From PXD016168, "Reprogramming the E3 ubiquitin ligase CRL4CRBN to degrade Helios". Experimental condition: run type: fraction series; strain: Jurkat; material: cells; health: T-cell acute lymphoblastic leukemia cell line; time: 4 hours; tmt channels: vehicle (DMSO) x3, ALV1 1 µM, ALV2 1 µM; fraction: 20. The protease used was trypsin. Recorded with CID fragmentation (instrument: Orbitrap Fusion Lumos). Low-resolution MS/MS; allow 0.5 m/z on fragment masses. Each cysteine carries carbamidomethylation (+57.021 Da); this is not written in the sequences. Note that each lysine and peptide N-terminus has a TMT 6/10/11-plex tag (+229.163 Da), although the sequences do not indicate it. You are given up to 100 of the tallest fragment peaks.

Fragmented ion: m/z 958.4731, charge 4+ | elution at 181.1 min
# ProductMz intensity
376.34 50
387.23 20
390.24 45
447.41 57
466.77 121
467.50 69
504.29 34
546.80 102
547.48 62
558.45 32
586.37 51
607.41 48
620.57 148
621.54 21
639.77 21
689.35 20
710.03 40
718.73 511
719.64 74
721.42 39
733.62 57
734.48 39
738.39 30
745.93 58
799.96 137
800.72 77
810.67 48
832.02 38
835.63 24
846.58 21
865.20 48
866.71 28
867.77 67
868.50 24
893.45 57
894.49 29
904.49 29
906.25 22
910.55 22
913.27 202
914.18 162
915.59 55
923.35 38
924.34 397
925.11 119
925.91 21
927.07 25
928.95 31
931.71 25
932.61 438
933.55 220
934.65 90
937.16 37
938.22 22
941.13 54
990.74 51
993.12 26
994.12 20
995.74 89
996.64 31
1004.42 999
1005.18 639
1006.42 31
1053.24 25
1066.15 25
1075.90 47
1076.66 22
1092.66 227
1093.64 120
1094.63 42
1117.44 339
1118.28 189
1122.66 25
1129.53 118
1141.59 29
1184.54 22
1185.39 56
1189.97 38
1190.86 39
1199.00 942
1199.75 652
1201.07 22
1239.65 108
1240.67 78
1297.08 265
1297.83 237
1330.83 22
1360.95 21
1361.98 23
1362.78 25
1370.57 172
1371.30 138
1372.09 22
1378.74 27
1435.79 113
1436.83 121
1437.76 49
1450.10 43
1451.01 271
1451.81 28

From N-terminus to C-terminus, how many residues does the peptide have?
28 residues long.

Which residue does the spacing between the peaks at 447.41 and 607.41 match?
The difference is 160.00, which corresponds to cysteine (C) with carbamidomethylation, residue mass 160.03.

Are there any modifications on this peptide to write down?
Negative.

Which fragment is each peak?
376.34 y1 +K; 447.41 y2 +A; 607.41 y3 +C; 721.42 y4 +N; 932.61 y6 +PN; 466.77 y6++; 546.80 y7++ +C; 1239.65 y8 +F; 620.57 y8++; 1435.79 y10 +PV; 718.73 y10++; 799.96 y11++ +Y; 913.27 y13++ +PE; 993.12 y14++ +C; 924.34 b14++; 1004.42 b15++ +C; 1117.44 b17++ +PE; 1199.00 b18++ +Y; 1297.08 b20++ +PV; 1370.57 b21++ +F; 1092.66 y7 or b8-H2O; 933.55 y6 isotope; 1240.67 y8 isotope; 1436.83 y10 isotope

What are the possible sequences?
1) DVVVINLQNHEENLCPEYPVFCPNNCAK, very strong